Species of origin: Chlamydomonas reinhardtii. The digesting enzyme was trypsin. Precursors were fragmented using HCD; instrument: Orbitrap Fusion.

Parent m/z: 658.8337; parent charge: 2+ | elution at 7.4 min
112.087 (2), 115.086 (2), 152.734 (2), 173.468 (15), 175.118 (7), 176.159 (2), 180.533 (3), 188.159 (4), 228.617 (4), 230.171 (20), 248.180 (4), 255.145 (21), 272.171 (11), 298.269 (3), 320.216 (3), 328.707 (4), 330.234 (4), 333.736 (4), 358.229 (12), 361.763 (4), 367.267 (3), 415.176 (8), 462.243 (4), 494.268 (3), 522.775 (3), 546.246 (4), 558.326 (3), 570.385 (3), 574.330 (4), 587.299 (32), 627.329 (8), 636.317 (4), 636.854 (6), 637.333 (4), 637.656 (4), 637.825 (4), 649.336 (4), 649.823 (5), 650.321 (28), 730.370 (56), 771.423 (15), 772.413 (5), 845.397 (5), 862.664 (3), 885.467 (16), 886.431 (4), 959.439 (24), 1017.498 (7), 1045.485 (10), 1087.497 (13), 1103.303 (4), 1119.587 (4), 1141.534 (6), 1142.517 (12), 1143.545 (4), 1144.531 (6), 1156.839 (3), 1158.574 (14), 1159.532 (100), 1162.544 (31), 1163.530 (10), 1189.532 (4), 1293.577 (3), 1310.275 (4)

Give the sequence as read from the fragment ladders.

The neutral mass calculated from the precursor m/z 658.8337 and charge 2+ is 1315.653 Da.

The y series is read from the C-terminus and starts from water plus a proton (19.018):
y1 175.118: +156.100 = R
y2 272.171: +97.053 = P
y4 546.246: +274.075 = a gap that may be C(+57.02) + N (this step gives no order)
y6 730.370: +184.124 = a gap that may be A + L/I (this step gives no order)
y7 845.397: +115.027 = D
y8 959.439: +114.042 = N
The last y ion falls 357.22 short of MH+, which corresponds to Q with the terminal +229.16

b-ion ladder, read starting at the N-terminus, from a single proton (1.007):
b1 358.229: +357.222 = Q with the terminal +229.16
b3 587.299: +229.070 = a gap that may be D + N (this step gives no order)
b5 771.423: +184.124 = a gap that may be A + L/I (this step gives no order)
b6 885.467: +114.044 = N
b7 1045.485: +160.018 = C(+57.02)
What is left from the last b ion to MH+ less water: 253.16 = a gap that may be P + R (this step gives no order)

The steps fix [TMT6plex]-QND{184.124}NC[Carbamidomethyl]PR, where a mass stands for residues that they leave open.

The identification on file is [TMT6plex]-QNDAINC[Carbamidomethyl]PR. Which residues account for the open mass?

184.124 = AI (calculated 184.121)
The whole peptide comes to 1315.651 Da, against 1315.653 measured.

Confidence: 99%
Marked peaks:
730.37: y6
587.30: b3
650.32: parent-NH3^2
959.44: y8
255.15: y2-NH3
230.17: whole tag
885.47: b6
771.42: b5
358.23: b1
272.17: y2
1045.49: b7
415.18: y3-NH3
175.12: y1
1017.50: a7
649.82: parent-H2O^2
845.40: y7
330.23: a1
546.25: y4
112.09: immonium R-NH3